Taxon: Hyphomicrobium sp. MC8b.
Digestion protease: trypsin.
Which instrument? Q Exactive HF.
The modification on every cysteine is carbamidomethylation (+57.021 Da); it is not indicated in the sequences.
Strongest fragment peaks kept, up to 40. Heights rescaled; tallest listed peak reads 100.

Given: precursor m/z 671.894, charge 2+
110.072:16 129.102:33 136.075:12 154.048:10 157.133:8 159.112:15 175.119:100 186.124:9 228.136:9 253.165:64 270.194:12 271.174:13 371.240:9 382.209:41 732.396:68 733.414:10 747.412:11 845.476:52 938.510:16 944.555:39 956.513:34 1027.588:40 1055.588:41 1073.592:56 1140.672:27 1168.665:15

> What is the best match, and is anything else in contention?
{"IREVIGSGGSVIR": "secure"}

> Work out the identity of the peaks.
175.12	y1
732.40	y8
845.48	y9
944.56	y10
1073.59	y11
270.19	b2
956.51	b10
1055.59	b11
1168.67	b12
271.17	y2-NH3
253.17	b2-NH3
382.21	b3-NH3
938.51	b10-H2O
371.24	a3
1027.59	a11
1140.67	a12